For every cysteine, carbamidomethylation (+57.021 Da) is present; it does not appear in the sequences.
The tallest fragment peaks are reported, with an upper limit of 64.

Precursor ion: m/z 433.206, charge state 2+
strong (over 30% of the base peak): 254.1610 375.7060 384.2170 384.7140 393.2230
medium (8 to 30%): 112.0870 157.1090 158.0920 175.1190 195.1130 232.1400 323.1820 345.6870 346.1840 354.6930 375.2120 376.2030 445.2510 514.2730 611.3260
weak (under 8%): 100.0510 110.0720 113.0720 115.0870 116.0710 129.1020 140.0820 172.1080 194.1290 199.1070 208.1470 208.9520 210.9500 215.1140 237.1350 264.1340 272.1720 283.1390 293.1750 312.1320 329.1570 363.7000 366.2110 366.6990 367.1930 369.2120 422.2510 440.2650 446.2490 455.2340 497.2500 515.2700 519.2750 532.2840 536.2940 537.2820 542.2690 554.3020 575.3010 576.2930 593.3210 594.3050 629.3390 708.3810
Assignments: 112.0870 (imm(R-NH3)); 157.1090 (y1-H2O); 158.0920 (y1-NH3); 175.1190 (y1); 215.1140 (y2-NH3); 232.1400 (y2); 237.1350 (b2-NH3); 254.1610 (b2); 323.1820 (b3-H3PO4); 329.1570 (y3-NH3); 346.1840 (y3); 384.2170 (precursor-H3PO4++); 422.2510 (b4-H3PO4); 445.2510 (y4); 514.2730 (y5-H3PO4); 536.2940 (b5-H3PO4); 593.3210 (b6-H3PO4); 611.3260 (y6-H3PO4)
What it could be: {"RPS(ph)VNGR": "99%"}
Modified residues: phosphorylation on S3
Chemical formula: C31H57N14O13P
Theoretical neutral mass: 864.3967 Da
Intensity explained: 50%
Backbone bonds with an ion: 5 of 6
Protein: Translation initiation factor eIF2B subunit delta (NCU01468, Q7RXW3)
Residues: 109-115

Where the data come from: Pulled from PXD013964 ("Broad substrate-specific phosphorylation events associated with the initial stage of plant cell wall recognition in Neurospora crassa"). The sample under study is from Neurospora crassa. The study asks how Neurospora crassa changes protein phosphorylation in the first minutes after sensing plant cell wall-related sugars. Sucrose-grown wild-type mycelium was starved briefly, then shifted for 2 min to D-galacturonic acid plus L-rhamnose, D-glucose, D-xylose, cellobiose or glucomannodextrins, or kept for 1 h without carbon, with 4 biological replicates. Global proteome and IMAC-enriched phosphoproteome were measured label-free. The peptides result from digestion with trypsin. The spectra were recorded on Q Exactive.